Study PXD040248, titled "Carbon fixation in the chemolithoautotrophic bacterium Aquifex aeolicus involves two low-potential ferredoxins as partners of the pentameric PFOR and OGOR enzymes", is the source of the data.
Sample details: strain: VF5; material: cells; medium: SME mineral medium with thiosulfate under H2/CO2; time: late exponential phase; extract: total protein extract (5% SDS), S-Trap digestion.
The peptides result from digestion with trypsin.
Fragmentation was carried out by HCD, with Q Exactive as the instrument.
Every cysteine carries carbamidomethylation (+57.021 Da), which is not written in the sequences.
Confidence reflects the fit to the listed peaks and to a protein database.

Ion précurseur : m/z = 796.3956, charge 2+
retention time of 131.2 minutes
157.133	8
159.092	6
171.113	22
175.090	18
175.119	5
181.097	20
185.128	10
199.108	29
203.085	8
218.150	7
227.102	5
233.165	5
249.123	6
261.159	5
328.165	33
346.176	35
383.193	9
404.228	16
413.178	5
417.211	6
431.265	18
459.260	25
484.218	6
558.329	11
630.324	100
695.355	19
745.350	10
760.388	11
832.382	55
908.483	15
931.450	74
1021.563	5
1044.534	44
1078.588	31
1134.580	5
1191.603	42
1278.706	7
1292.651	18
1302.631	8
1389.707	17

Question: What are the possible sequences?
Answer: AMPTFIVSDPEWAK
Reliability: 99%

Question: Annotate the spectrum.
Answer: W immonium = 159.092, PT-CO internal = 171.113, a2 = 175.090, PT-H2O internal = 181.097, PT internal = 199.108, b2 = 203.085, y2 = 218.150, PE internal = 227.102, FI-CO internal = 233.165, TF internal = 249.123, FI internal = 261.159, PTF-H2O internal = 328.165, PTF internal = 346.176, y3 = 404.228, PEW internal = 413.178, PTFI internal = 459.260, PEWA internal = 484.218, PTFIV internal = 558.329, y5 = 630.324, y12++ = 695.355, y6 = 745.350, y7 = 832.382, y8 = 931.450, y9 = 1044.534, y10 = 1191.603, y11 = 1292.651, y12 = 1389.707

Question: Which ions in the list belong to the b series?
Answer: b2.

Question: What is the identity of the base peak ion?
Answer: m/z 630.324 is due to y5, that is, the last 5 residues (PEWAK), charge 1+.